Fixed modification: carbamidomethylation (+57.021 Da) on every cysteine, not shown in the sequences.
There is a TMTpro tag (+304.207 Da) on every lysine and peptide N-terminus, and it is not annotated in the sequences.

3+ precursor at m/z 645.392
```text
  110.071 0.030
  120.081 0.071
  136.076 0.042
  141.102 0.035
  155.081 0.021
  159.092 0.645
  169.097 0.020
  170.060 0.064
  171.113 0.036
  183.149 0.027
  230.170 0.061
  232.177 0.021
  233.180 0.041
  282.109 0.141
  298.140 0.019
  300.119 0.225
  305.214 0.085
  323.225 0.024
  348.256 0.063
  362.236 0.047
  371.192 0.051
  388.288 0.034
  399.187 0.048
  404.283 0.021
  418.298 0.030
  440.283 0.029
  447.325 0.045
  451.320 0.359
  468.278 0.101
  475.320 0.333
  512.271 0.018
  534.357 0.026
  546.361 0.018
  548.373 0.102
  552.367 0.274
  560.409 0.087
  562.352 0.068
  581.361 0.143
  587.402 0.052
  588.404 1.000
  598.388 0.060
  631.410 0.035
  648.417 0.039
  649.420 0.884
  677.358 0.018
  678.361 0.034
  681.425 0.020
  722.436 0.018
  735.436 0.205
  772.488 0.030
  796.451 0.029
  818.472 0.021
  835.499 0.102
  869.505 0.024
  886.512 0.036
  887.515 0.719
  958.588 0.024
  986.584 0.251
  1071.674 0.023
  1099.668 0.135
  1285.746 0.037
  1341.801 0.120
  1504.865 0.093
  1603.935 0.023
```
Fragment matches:
159.092  W immonium
282.109  int. PSD-H2O
300.119  int. PSD
305.214  intact tag
362.236  b1
399.187  int. PSDV
447.325  a2
451.320  y1
475.320  b2
512.271  int. PSDVL
534.357  y2-H2O
552.367  y2
560.409  a3
588.404  b3
631.410  y3-H2O
649.420  y3
772.488  b5
818.472  y4-NH3
835.499  y4
869.505  b6-H2O
887.515  b6
958.588  a7
986.584  b7
1071.674  a8
1099.668  b8
1285.746  b9
Best hit: GLIPSDVLWPTK [secure, 99%]
Elemental formula: C79[13C]14H150N16[15N]4O23
Theoretical neutral mass: 1933.1534 Da
Matched intensity: 75%
Backbone bonds with an ion: 10 of 11
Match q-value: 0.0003
Protein match: 1-phosphatidylinositol 3-phosphate 5-kinase (Pikfyve, A0A8I5YBG1)
Protein positions: 1226-1237
Species: Rattus norvegicus
Measured neutral mass: 1933.154 Da
Order not shown by the fragments: P4-S5

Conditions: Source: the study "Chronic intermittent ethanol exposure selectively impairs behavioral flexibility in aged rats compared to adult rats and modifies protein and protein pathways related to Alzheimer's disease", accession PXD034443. Sample organism: Rattus norvegicus. Sample conditions: material: hippocampus; time: aged (70 weeks old at start); tmt mix: ethanol gavage and water gavage rats; fraction: 18. Digestion enzyme: trypsin. Tandem mass spectra were obtained on Q Exactive HF.